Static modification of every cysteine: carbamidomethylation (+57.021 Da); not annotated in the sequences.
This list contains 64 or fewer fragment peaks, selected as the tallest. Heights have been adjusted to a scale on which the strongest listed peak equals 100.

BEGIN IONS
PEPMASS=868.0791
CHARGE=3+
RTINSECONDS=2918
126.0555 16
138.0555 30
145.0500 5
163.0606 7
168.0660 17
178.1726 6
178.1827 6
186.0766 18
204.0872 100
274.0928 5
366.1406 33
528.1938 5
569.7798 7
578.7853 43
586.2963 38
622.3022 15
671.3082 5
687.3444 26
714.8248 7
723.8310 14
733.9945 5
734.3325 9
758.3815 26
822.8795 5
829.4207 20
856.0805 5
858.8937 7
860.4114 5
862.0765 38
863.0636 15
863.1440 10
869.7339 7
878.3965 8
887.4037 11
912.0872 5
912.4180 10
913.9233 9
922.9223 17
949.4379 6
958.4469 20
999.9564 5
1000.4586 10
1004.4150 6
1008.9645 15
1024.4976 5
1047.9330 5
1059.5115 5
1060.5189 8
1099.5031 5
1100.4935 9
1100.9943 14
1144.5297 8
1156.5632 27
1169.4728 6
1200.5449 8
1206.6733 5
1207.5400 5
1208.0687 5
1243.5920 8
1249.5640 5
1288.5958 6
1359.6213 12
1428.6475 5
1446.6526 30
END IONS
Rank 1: TSSVVEEHFQGSASPTEAATPAAGDR
Posterior probability: 0.90
Modifications: none
Calculated mass: 2601.1943 Da
Mass error: +8.1 ppm
Intensity explained: 50%
Bond coverage: 11 of 25
Organism: Mus musculus
Assigned peaks: y12-H2O^2+ 569.78 | y12^2+ 578.79 | y6 586.30 | y13^2+ 622.30 | b13-H2O^2+ 671.31 | y7 687.34 | b14-H2O^2+ 714.82 | b14^2+ 723.83 | y8 758.38 | b16^2+ 822.88 | y9 829.42 | y18-NH3^2+ 858.89 | precursor-H2O^3+ 862.08 | b17-H2O^2+ 878.40 | b17^2+ 887.40 | b18-H2O^2+ 913.92 | b18^2+ 922.92 | b19-H2O^2+ 949.44 | b20-H2O^2+ 999.96 | y20^2+ 1000.46 | b20^2+ 1008.96 | y11 1059.51 | b10 1144.53 | y12 1156.56 | y13 1243.59 | b12 1288.60 | b13 1359.62 | b14-H2O 1428.65 | b14 1446.65

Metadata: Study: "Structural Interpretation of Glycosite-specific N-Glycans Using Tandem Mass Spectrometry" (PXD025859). The sample: organism: Mus musculus; material: brain; treatment: untreated; extract: MAX glycopeptide enrichment. The protease used was trypsin. The measurements used Orbitrap Fusion Lumos as the mass spectrometer and HCD for fragmentation.